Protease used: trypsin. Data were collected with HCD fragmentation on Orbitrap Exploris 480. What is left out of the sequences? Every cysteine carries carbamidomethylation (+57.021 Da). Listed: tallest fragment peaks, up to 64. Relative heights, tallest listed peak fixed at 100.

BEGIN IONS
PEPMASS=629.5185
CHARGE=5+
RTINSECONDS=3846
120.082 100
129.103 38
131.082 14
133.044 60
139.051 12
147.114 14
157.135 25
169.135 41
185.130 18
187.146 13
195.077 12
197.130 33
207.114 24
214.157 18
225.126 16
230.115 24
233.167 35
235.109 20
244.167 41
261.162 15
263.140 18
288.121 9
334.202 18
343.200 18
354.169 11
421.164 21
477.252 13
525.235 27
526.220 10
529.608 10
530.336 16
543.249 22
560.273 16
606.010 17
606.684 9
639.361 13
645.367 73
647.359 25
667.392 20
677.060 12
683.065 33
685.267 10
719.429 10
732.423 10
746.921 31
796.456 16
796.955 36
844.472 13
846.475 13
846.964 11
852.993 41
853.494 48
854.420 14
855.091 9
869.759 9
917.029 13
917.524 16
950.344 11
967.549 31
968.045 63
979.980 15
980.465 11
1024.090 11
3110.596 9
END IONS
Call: QLEGDCCSFITQLVNHFWKLHASKPK, probability 0.90
Modifications: only the fixed ones
Formula: C141H215N39O39S2
Precursor error: +2.6 ppm
Explained intensity: 67%
Cleavages seen: 12 of 25
Precursor neutral mass: 3142.556 Da
Ion assignments: imm(F) (120.082); y1-H2O (129.103); imm(C(cam)) (133.044); y1 (147.114); internal SF-CO (207.114); a2 (214.157); b2-NH3 (225.126); internal TQ (230.115); internal FI-CO (233.167); internal SF (235.109); y2 (244.167); internal FI (261.162); y6²⁺ (334.202); a3 (343.200); b3-NH3 (354.169); b5-H2O (525.235); b5-NH3 (526.220); y5 (530.336); b5 (543.249); y16³⁺ (645.367); y6 (667.392); y17³⁺ (683.065); b6-H2O (685.267); y12²⁺ (746.921); y13²⁺ (796.456); y14-NH3²⁺ (844.472); y14²⁺ (852.993); y14²⁺ 13C (853.494); y15²⁺ (917.029); y15²⁺ 13C (917.524); b8 (950.344); y16²⁺ (967.549); y16²⁺ 13C (968.045); y17²⁺ (1024.090)